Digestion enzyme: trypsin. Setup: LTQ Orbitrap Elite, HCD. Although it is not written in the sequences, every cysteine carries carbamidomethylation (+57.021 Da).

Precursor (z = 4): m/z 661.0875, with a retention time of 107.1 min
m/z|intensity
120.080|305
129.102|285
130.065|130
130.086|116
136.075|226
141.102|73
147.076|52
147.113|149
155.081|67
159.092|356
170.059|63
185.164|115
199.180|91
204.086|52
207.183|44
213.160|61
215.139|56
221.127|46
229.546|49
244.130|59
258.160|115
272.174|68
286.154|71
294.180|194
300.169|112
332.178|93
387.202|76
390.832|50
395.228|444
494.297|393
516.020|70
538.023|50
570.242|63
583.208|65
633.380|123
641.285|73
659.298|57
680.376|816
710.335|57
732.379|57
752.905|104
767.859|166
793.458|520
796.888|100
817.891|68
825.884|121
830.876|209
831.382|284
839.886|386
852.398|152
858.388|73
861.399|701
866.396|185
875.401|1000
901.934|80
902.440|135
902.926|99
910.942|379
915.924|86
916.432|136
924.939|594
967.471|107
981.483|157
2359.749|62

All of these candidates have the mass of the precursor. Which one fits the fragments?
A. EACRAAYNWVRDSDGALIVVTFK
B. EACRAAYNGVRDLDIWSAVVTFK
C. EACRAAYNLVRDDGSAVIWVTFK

(C)
The counts of b and y ions that match are 5 for A, 5 for B and 13 for C.

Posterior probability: 99%
Peak annotations: immonium F = 120.080; y1-H2O+ = 129.102; y1-NH3+ = 130.086; immonium Y = 136.075; y1+ = 147.113; immonium W = 159.092; internal-LV-CO = 185.164; internal-LV = 213.160; internal-WV-CO = 258.160; internal-IW-CO = 272.174; internal-WV = 286.154; y2+ = 294.180; internal-IW = 300.169; y5-NH3++ = 332.178; internal-WVT = 387.202; y3+ = 395.228; y4+ = 494.297; b5-H2O+ = 570.242; b6-H2O+ = 641.285; b6+ = 659.298; y5+ = 680.376; b12++ = 710.335; b13++ = 767.859; y6+ = 793.458; b15-H2O++ = 830.876; b15-NH3++ = 831.382; b15++ = 839.886; b16-H2O++ = 866.396; b16++ = 875.401; b17-H2O++ = 915.924; b17-NH3++ = 916.432; b17++ = 924.939; b18++ = 981.483